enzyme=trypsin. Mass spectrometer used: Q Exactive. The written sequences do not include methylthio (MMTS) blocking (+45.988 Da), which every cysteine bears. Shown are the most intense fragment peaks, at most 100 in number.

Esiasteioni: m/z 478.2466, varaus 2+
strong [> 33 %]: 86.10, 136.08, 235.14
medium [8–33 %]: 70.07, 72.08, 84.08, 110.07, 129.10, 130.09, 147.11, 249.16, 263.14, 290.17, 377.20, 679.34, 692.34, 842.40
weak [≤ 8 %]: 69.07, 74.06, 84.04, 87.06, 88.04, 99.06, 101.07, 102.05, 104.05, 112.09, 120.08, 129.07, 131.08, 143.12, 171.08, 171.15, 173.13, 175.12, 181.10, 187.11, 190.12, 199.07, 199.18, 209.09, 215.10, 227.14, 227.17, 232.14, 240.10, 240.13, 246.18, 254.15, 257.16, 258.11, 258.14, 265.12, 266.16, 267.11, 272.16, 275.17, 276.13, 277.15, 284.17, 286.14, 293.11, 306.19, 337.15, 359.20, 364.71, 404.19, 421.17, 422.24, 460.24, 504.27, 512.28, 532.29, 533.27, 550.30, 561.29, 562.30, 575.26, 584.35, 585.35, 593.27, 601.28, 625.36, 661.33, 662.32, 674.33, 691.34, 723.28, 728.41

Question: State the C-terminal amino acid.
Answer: Lysine (K)

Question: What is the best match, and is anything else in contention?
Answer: {"IYEQFQK": "confident"}

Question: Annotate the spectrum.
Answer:
m/z 86.10: imm. L/I
m/z 136.08: imm. Y
m/z 249.16: a2
m/z 129.10: y1-H2O
m/z 679.34: y5
m/z 84.08: imm. K-NH3
m/z 842.40: y6
m/z 147.11: y1
m/z 130.09: y1-NH3
m/z 422.24: y3
m/z 120.08: imm. F
m/z 101.07: imm. Q
m/z 84.04: imm. E-H2O
m/z 102.05: imm. E
m/z 661.33: y5-H2O
m/z 258.14: y2-NH3
m/z 277.15: b2
m/z 550.30: y4
m/z 276.13: internal-QF
m/z 533.27: y4-NH3
m/z 421.17: internal-YEQ
m/z 275.17: y2
m/z 265.12: internal-YE-CO
m/z 293.11: internal-YE
m/z 532.29: y4-H2O
m/z 258.11: internal-EQ
m/z 257.16: y2-H2O
m/z 240.10: internal-EQ-H2O
m/z 404.19: internal-QFQ

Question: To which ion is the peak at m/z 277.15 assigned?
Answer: Identity of m/z 277.15: b2 - the first 2 residues (IY), charge 1+.

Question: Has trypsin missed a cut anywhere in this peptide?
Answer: Count: 0.

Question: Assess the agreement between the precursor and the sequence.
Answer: The calculated m/z comes out at 478.2478, for an error of -2.5 ppm.